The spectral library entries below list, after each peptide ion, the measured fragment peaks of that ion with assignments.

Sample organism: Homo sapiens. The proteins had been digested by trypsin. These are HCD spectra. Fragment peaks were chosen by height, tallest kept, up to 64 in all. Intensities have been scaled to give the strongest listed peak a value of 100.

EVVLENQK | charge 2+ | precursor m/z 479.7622
mz=101.072 int=26 [Imm-Q]
mz=102.056 int=12 [a1+]
mz=110.072 int=15
mz=115.087 int=18
mz=120.081 int=9
mz=126.092 int=22
mz=129.103 int=52 [y1-H2O+]
mz=130.087 int=25 [y1-NH3+]
mz=136.076 int=100
mz=143.082 int=33
mz=147.113 int=44 [y1+]
mz=175.119 int=15
mz=178.053 int=11
mz=183.113 int=41
mz=185.165 int=18
mz=197.129 int=21
mz=200.103 int=10
mz=200.140 int=53
mz=201.124 int=79 [a2+]
mz=204.713 int=10
mz=211.108 int=15 [b2-H2O+]
mz=214.119 int=24
mz=215.139 int=39
mz=221.092 int=15
mz=228.134 int=10
mz=229.118 int=36 [b2+]
mz=231.124 int=18
mz=232.140 int=18
mz=240.135 int=11
mz=243.109 int=9
mz=243.134 int=20
mz=257.161 int=15 [y2-H2O+]
mz=258.145 int=20 [y2-NH3+]
mz=275.172 int=16 [y2+]
mz=285.157 int=11
mz=310.177 int=12 [b3-H2O+]
mz=360.178 int=14
mz=366.177 int=11
mz=389.216 int=27 [y3+]
mz=409.903 int=9
mz=410.901 int=10
mz=415.230 int=29
mz=424.050 int=12
mz=426.931 int=12
mz=461.216 int=13
mz=500.247 int=19 [y4-H2O+]
mz=508.252 int=30
mz=518.258 int=50 [y4+]
mz=531.334 int=10
mz=601.367 int=10
mz=602.371 int=12
mz=609.299 int=44
mz=617.343 int=10
mz=627.348 int=11
mz=631.342 int=89 [y5+]
mz=673.407 int=20
mz=715.410 int=28
mz=730.414 int=69 [y6+]
mz=737.359 int=16
mz=744.447 int=10
mz=777.358 int=11
mz=794.380 int=40
mz=815.482 int=13
mz=847.394 int=13
Match probability: 0.90

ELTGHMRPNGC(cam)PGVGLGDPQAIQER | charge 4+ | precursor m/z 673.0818
mz=115.087 int=14
mz=143.118 int=9 [internal GL-CO]
mz=160.043 int=10
mz=160.466 int=5
mz=171.113 int=9 [internal GL]
mz=173.129 int=7
mz=175.119 int=8 [y1+]
mz=176.020 int=9
mz=178.054 int=51
mz=198.124 int=6 [internal PQ-CO]
mz=210.025 int=57
mz=212.041 int=6
mz=215.139 int=8 [a2+]
mz=226.119 int=30 [internal PQ]
mz=226.155 int=7
mz=228.134 int=5 [internal GLG]
mz=242.151 int=10 [internal IQ]
mz=254.150 int=13 [internal PGV]
mz=260.041 int=6
mz=297.157 int=7 [internal PQA]
mz=302.203 int=14
mz=304.163 int=7 [y2+]
mz=343.161 int=12 [internal GLGD]
mz=361.540 int=80
mz=400.220 int=6
mz=412.717 int=24 [y7-NH3++]
mz=421.231 int=100 [y7++]
mz=423.403 int=11
mz=432.220 int=21 [y3+]
mz=469.882 int=5 [b13+++]
mz=499.289 int=7
mz=505.299 int=8
mz=528.810 int=6
mz=545.306 int=25 [y4+]
mz=552.278 int=5
mz=596.306 int=20
mz=616.342 int=66 [y5+]
mz=618.279 int=6 [b11-H2O++]
mz=627.282 int=22 [b11++]
mz=695.312 int=12 [b13-H2O++]
mz=704.318 int=38 [b13++]
mz=727.370 int=5 [y6-NH3+]
mz=734.403 int=14
mz=739.853 int=15
mz=744.400 int=23 [y6+]
mz=744.845 int=5 [b14-H2O++]
mz=751.347 int=6
mz=753.853 int=32 [b14++]
mz=767.935 int=5
mz=773.360 int=9 [b15-H2O++]
mz=782.363 int=67 [b15++]
mz=824.903 int=7
mz=825.404 int=13 [b7+]
mz=838.903 int=9 [b16++]
mz=839.407 int=13 [b16++ iso1]
mz=841.454 int=79 [y7+]
mz=847.493 int=36
mz=915.924 int=11 [b18-H2O++]
mz=924.931 int=47 [b18++]
mz=946.561 int=22
mz=1013.502 int=13 [y9+]
mz=1074.618 int=11
mz=1253.551 int=9 [b11+]
mz=2244.076 int=5
Match probability: 0.99

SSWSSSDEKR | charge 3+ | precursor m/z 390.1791
mz=101.072 int=11
mz=102.056 int=48 [Imm-E]
mz=104.054 int=35
mz=110.072 int=28
mz=120.081 int=14
mz=120.577 int=20
mz=129.066 int=40
mz=129.103 int=54
mz=130.050 int=13
mz=130.065 int=27
mz=130.087 int=17
mz=131.082 int=19
mz=132.081 int=19
mz=136.076 int=11
mz=147.077 int=80 [a2+]
mz=147.113 int=21
mz=149.024 int=54
mz=155.082 int=10
mz=158.061 int=13
mz=159.077 int=14
mz=159.092 int=100 [Imm-W]
mz=170.060 int=19
mz=175.072 int=43 [b2+]
mz=175.119 int=44 [y1+]
mz=204.248 int=24
mz=207.627 int=18 [y3-H2O++]
mz=216.632 int=12 [y3++]
mz=240.134 int=12
mz=240.147 int=11
mz=246.124 int=20
mz=257.091 int=10
mz=257.161 int=9
mz=258.146 int=22
mz=277.143 int=13
mz=302.201 int=13
mz=302.219 int=11
mz=303.214 int=21 [y2+]
mz=304.143 int=11
mz=317.662 int=12 [y5++]
mz=326.482 int=13
mz=333.023 int=15
mz=355.070 int=53
mz=361.178 int=26 [y6++]
mz=395.689 int=10 [y7-H2O++]
mz=402.245 int=13
mz=404.694 int=55 [y7++]
mz=432.258 int=15 [y3+]
mz=433.187 int=9
mz=473.286 int=10
mz=475.223 int=14
mz=482.753 int=50
mz=489.221 int=17 [y8-NH3++]
mz=495.778 int=10
mz=497.734 int=9 [y8++]
mz=517.772 int=11
mz=518.271 int=34
mz=546.337 int=9
mz=547.284 int=11 [y4+]
mz=584.277 int=11
mz=634.317 int=28 [y5+]
mz=645.405 int=13
mz=648.278 int=15
mz=721.350 int=30 [y6+]
mz=808.380 int=58 [y7+]
Match probability: 0.99

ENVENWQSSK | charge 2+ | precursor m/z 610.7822
mz=102.056 int=3 [a1+]
mz=129.103 int=3 [y1-H2O+]
mz=136.076 int=3
mz=147.113 int=2 [y1+]
mz=149.045 int=3
mz=160.043 int=2
mz=167.056 int=6
mz=176.020 int=1
mz=178.054 int=20
mz=186.124 int=1
mz=199.072 int=3
mz=201.124 int=1
mz=204.027 int=5
mz=210.025 int=12
mz=216.098 int=2 [a2+]
mz=219.117 int=6
mz=221.085 int=7
mz=226.082 int=9 [b2-H2O+]
mz=229.118 int=2
mz=234.145 int=3 [y2+]
mz=239.095 int=22
mz=244.093 int=14 [b2+]
mz=246.079 int=2
mz=247.111 int=2
mz=280.130 int=7
mz=281.052 int=3
mz=285.010 int=8
mz=297.156 int=7
mz=299.062 int=22
mz=302.214 int=3
mz=303.020 int=1
mz=304.129 int=2
mz=321.177 int=10 [y3+]
mz=325.150 int=5 [b3-H2O+]
mz=343.162 int=3 [b3+]
mz=355.070 int=100
mz=371.101 int=2
mz=373.081 int=9
mz=376.719 int=2
mz=400.984 int=2
mz=412.162 int=1
mz=415.036 int=7
mz=418.997 int=7
mz=423.848 int=1
mz=423.906 int=1
mz=431.225 int=2 [y4-H2O+]
mz=432.209 int=3 [y4-NH3+]
mz=449.236 int=4 [y4+]
mz=454.193 int=1 [b4-H2O+]
mz=455.740 int=2
mz=487.741 int=4
mz=489.056 int=2
mz=593.263 int=4
mz=635.317 int=7 [y5+]
mz=732.332 int=2 [y6-NH3+]
mz=749.358 int=13 [y6+]
mz=752.430 int=4
mz=754.310 int=1 [b6-H2O+]
mz=860.392 int=4 [y7-H2O+]
mz=861.379 int=3 [y7-NH3+]
mz=878.402 int=18 [y7+]
mz=910.477 int=4
mz=974.477 int=5
mz=977.474 int=7 [y8+]
Match probability: 0.99